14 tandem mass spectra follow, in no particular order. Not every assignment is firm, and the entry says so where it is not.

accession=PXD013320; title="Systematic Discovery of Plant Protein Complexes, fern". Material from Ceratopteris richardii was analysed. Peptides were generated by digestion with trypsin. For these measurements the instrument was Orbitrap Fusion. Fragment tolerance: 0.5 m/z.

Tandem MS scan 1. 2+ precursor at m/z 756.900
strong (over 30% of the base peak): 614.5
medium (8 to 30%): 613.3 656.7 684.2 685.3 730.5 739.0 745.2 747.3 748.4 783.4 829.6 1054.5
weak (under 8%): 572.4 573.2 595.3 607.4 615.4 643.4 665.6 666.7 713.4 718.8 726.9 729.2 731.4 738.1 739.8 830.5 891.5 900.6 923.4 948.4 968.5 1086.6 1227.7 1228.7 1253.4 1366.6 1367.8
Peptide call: (-17.03)-QSDIDAAVSALQALK, 99%
Elemental formula: C65H109N17O24 | Protein match: glycine--tRNA ligase (KP509_20G009400, A0A8T2SFW8)
Explained peaks: 730.5 y7; 684.2 b7; 783.4 b8; 829.6 y8; 1054.5 b11; 613.3 b6; 1366.6 b14; 1367.8 b14 iso1; 1253.4 b13; 923.4 b10-H2O; 713.4 y7-NH3; 731.4 y7 iso1; 643.4 y6; 900.6 y9; 830.5 y8 iso1; 595.3 b6-H2O; 572.4 y5; 1086.6 y11

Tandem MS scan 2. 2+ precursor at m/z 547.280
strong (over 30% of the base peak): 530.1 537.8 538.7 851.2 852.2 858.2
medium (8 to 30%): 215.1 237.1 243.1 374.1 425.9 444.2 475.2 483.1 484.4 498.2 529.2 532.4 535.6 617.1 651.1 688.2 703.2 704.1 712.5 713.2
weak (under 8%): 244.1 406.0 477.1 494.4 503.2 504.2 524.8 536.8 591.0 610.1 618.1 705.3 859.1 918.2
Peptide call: LEYANEGLGK, 99%
Elemental formula: C48H76N12O17 | Protein match: Branched-chain-amino-acid aminotransferase (KP509_24G004000, A0A8T2RS54)
Explained peaks: 851.2 y8; 852.2 y8 iso1; 537.8 parent-H2O++; 243.1 b2; 425.9 y8++; 215.1 a2; 688.2 y7; 617.1 y6; 374.1 y4; 703.2 b6-NH3; 477.1 b4; 618.1 y6 iso1; 503.2 y5; 591.0 b5; 406.0 b3

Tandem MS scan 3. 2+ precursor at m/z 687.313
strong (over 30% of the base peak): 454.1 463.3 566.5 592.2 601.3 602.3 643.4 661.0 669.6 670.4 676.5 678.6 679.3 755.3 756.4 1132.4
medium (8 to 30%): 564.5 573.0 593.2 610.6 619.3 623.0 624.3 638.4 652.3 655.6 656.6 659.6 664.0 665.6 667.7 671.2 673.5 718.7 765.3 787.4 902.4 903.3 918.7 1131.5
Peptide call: ELNDFYESTAGK, 99%
Elemental formula: C60H88N14O23 | Protein match: 5'-deoxynucleotidase (KP509_28G021400, A0A8T2RBV6)
Explained peaks: 678.6 parent-H2O++; 755.3 y7; 454.1 b4-H2O; 566.5 y10++; 592.2 y6; 463.3 y5; 756.4 y7 iso1; 601.3 b5-H2O; 902.4 y8; 593.2 y6 iso1; 1131.5 y10; 619.3 b5; 623.0 y11++; 765.3 b6-NH3

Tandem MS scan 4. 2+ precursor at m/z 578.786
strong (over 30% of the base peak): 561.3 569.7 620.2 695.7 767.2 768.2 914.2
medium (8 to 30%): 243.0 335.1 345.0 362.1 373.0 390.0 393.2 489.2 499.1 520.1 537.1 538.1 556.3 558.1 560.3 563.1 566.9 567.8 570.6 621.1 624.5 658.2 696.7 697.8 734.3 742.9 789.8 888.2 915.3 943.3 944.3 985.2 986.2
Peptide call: GNAFFGDLSTK, 99%
Elemental formula: C52H77N13O17 | Protein match: Uncharacterized protein (KP509_14G020600, A0A8T2TCU4)
Explained peaks: 569.7 parent-H2O++; 767.2 y7; 620.2 y6; 768.2 y7 iso1; 914.2 y8; 915.3 y8 iso1; 537.1 b5; 390.0 b4; 520.1 b5-NH3; 621.1 y6 iso1; 985.2 y9; 563.1 y5; 243.0 b3; 362.1 a4; 335.1 y3; 538.1 b5 iso1; 373.0 b4-NH3

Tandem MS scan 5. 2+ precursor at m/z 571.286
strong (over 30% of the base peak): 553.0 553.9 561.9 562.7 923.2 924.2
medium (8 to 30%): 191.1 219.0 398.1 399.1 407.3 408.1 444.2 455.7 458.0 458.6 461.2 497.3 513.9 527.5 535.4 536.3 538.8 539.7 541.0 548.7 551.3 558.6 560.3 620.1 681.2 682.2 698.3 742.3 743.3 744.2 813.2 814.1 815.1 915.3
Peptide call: AFGGQSLNYGK, 90%
Elemental formula: C51H76N14O16 | Protein match: Succinate dehydrogenase [ubiquinone] flavoprotein subunit, mitochondrial (KP509_28G019200, A0A8T2RCQ0)
Explained peaks: 561.9 parent-H2O++; 923.2 y9; 924.2 y9 iso1; 681.2 y6; 682.2 y6 iso1; 191.1 a2; 219.0 b2; 461.2 b5; 444.2 b5-NH3

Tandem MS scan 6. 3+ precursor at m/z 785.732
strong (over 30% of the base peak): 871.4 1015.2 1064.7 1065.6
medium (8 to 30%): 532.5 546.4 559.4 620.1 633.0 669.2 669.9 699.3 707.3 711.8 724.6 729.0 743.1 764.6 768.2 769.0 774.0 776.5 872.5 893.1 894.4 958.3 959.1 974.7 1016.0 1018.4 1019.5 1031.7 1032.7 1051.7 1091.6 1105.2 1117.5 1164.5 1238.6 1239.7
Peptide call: NIVLSTVHNIFVM(+15.99)GDQYNFK, 99%
Elemental formula: C107H163N27O31S
Explained peaks: 1064.7 y18++; 1015.2 y17++; 871.4 y7; 1018.4 y8; 743.1 b13++; 1031.7 b18++; 958.3 y16++; 1019.5 y8 iso1; 1091.6 b10; 974.7 b17++; 1105.2 b19++; 633.0 y10++; 559.4 y9++; 1117.5 y9; 620.1 b11++; 872.5 y7 iso1; 546.4 b10++; 699.3 y5; 893.1 b16++

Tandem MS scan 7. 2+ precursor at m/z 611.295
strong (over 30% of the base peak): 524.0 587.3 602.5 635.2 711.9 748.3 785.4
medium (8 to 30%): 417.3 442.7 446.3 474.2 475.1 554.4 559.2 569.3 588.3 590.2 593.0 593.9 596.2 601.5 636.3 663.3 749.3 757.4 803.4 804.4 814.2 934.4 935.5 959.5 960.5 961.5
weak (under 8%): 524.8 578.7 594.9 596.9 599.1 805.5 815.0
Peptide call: SSLWIPEM(+15.99)DK, 99%
Elemental formula: C54H84N12O18S | Protein match: Uncharacterized protein (KP509_21G072300, A0A8T2SBT5)
Explained peaks: 635.2 y5; 587.3 b5; 748.3 y6; 602.5 parent-H2O++; 636.3 y5 iso1; 934.4 y7; 960.5 b8; 474.2 b4; 569.3 b5-H2O; 588.3 b5 iso1; 749.3 y6 iso1; 961.5 b8 iso1; 935.5 y7 iso1; 446.3 a4

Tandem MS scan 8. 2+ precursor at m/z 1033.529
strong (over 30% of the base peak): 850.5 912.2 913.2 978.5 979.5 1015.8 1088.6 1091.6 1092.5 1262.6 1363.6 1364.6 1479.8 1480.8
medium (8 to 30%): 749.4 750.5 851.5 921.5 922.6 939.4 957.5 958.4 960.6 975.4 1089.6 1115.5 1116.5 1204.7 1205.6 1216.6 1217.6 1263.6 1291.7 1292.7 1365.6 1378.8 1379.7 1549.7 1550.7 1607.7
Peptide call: DQPFVTSSIIGATTMEQLK, 99%
Elemental formula: C90H148N22O31S | Protein match: NADP-dependent oxidoreductase domain-containing protein (KP509_02G041100, A0A8T2V911)
Explained peaks: 912.2 y17++; 978.5 y9; 979.5 y9 iso1; 1091.6 y10; 1092.5 y10 iso1; 1479.8 y14; 1088.6 b10; 1480.8 y14 iso1; 850.5 y7; 921.5 y8; 1378.8 y13; 957.5 b9-H2O; 1089.6 b10 iso1; 749.4 y6; 1549.7 b15; 1216.6 b12; 1379.7 y13 iso1; 975.4 b9; 922.6 y8 iso1; 1204.7 y11; 851.5 y7 iso1; 1550.7 b15 iso1; 958.4 b9-H2O iso1; 1217.6 b12 iso1; 1205.6 y11 iso1; 1291.7 y12

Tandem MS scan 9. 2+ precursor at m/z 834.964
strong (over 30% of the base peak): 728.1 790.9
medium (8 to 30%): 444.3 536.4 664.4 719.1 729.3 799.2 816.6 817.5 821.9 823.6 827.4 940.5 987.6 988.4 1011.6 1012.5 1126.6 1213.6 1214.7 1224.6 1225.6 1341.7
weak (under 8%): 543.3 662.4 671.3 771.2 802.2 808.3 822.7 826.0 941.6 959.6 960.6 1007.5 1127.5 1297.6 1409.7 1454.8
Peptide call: TLLQSDALYQYILK, 50% or TILQSDALYQYILK, 50%
Explained peaks, taking the likeliest candidate: 728.1 y12++; 1213.6 y10; 827.4 y6; 1214.7 y10 iso1; 1341.7 y11; 1011.6 y8; 940.5 y7; 1126.6 y9; 719.1 y12-H2O++; 536.4 y4; 1012.5 y8 iso1; 664.4 y5; 987.6 b9-H2O; 826.0 parent-H2O++; 662.4 y11-H2O++; 941.6 y7 iso1; 543.3 b5; 1454.8 y12; 1127.5 y9 iso1; 671.3 y11++; 1409.7 b12

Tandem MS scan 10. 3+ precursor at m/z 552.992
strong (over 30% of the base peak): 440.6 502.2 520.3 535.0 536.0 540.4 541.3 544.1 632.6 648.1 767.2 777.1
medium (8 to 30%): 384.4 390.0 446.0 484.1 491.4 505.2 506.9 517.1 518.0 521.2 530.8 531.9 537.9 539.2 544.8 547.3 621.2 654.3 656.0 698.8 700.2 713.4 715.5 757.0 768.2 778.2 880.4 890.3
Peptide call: LLNELALLEQPYIK, 99%
Elemental formula: C78H129N17O22 | Protein match: Elongation factor Ts, mitochondrial (EFTS, A0A8T2V4G2)
Explained peaks: 777.1 y6; 767.2 b7; 440.6 b8++; 520.3 y4; 502.2 y8++ or y4-H2O; 648.1 y5; 768.2 b7 iso1; 505.2 b9++; 778.2 y6 iso1; 880.4 b8; 446.0 y7++; 654.3 b6; 384.4 b7++; 537.9 y9++; 890.3 y7

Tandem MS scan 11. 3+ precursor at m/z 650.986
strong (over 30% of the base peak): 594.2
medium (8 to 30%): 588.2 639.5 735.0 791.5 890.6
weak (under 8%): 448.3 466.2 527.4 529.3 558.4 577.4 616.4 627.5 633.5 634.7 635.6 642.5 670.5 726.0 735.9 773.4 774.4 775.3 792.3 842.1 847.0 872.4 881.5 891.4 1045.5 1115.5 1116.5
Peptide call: GNPTLEADVHLSNGSFHR, 90%
Elemental formula: C83H127N27O28 | Protein match: phosphopyruvate hydratase (KP509_03G018000, A0A8T2V0M1)
Explained peaks: 594.2 y16+++ or b6-H2O; 890.6 y16++; 735.0 y13++; 588.2 y16-H2O+++; 791.5 y14++; 842.1 y15++; 670.5 y12++; 577.4 y10++; 881.5 y16-H2O++

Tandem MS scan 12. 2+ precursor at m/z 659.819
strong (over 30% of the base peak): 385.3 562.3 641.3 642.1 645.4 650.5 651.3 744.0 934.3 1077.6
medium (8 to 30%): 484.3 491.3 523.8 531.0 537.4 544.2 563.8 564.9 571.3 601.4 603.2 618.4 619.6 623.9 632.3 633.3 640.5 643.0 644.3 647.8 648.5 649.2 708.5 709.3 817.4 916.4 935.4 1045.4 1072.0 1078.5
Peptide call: IQEDDM(+15.99)SVPLR, 99%
Elemental formula: C54H91N15O21S | Protein match: Prolyl endopeptidase (KP509_28G031500, A0A8T2RCL4)
Explained peaks: 385.3 y3; 1077.6 y9; 651.3 parent-H2O++; 934.3 b8; 601.4 b5; 817.4 b7-H2O; 916.4 b8-H2O; 603.2 y10++; 571.3 y5; 1078.5 y9 iso1; 935.4 b8 iso1; 484.3 y4

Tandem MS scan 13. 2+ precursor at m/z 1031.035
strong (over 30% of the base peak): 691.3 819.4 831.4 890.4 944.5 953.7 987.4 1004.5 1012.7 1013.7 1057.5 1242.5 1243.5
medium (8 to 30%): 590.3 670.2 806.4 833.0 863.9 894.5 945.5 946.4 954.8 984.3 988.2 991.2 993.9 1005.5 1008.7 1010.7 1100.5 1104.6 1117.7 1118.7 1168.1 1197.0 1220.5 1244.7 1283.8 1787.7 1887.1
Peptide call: (+42.01)-AFEVTQILLNAQSSDGAVR, 99%
Elemental formula: C89H145N25O31 | Protein match: Importin N-terminal domain-containing protein (KP509_33G016000, A0A8T2QNN1)
Explained peaks: 1004.5 y10; 831.4 b7; 944.5 b8; 691.3 y7; 819.4 y8; 1057.5 b9; 890.4 y9; 987.4 y10-NH3; 1005.5 y10 iso1; 1117.7 y11; 1100.5 y11-NH3; 945.5 b8 iso1; 590.3 b5; 1118.7 y11 iso1; 988.2 y10-NH3 iso1

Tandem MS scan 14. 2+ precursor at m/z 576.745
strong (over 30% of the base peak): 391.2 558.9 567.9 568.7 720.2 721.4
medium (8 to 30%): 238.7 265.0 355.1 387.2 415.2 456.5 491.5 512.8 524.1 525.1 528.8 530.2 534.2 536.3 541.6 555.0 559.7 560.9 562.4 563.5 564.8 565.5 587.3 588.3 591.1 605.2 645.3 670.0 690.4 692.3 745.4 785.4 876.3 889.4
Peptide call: EM(+15.99)GVDDVSER, 90%
Elemental formula: C44H73N13O21S | Protein match: Glycosyltransferase (KP509_16G029100, A0A8T2SZK8)
Explained peaks: 567.9 parent-H2O++; 568.7 parent-NH3++; 720.2 y6; 391.2 y3; 415.2 b4-H2O; 876.3 y8; 605.2 y5; 645.3 b6-H2O; 530.2 b5-H2O